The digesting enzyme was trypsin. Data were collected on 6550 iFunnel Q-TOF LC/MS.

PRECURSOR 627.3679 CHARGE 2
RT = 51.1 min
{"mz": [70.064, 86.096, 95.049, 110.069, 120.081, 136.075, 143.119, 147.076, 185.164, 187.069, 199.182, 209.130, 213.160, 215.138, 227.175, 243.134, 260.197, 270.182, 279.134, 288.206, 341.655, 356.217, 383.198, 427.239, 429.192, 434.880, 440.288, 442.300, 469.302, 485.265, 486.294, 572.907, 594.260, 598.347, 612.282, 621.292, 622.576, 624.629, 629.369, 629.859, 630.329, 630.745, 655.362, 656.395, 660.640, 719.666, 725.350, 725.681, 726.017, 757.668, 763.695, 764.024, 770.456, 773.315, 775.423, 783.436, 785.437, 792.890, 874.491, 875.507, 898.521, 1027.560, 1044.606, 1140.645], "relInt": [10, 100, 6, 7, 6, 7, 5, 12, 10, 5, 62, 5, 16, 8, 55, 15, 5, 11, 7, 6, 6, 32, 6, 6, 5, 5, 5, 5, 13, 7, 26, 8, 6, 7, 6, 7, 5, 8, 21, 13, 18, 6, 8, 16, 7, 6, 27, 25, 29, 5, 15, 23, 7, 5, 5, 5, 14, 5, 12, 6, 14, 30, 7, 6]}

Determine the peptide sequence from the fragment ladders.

A precursor at m/z 627.3679 with charge 2+ means a neutral mass of 1252.721 Da.

For the y series, read from the C-terminus and start from water plus a proton (19.018):
y2 260.197: +241.179 = a gap that fits K + L/I (order open)
y4 486.294: +226.097 = a gap that fits E + P (order open)
y6 656.395: +170.101 = a gap that fits A + V, or G + L/I (order open)
y7 785.437: +129.042 = E
y8 898.521: +113.084 = L/I
y9 1027.560: +129.039 = E
y10 1140.645: +113.085 = L/I
Subtract the last y ion from the whole peptide (MH+): 113.08 = L/I

b series, reading in from the N-terminus, initial value a proton (1.007):
b2 227.175: +226.168 = possibly L/I + L/I
b3 356.217: +129.042 = E
b4 469.302: +113.085 = L/I
b5 598.347: +129.045 = E
b6 655.362: +57.015 = G

Between the cleavages of b 655.362 and y 486.294, by the precursor mass: 113.08 = L/I

From these steps alone: LLELEGL(226.097 Da)(241.179 Da). Each L may be isoleucine.

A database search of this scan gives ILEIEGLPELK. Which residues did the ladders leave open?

- PE: calculated 226.095, observed 226.097
- LK: calculated 241.179, observed 241.179
Calculated mass 1252.728 Da; observed 1252.721 Da.

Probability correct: 0.99
Assignments:
mz,ion
70.064,Imm-P
86.096,Imm-L/I
187.069,int. EG
199.182,a2
215.138,int. LE-CO
227.175,b2
243.134,int. LE
260.197,y2
356.217,b3
469.302,b4
486.294,y4
598.347,b5
655.362,b6
656.395,y6
785.437,y7
898.521,y8
1027.560,y9
1140.645,y10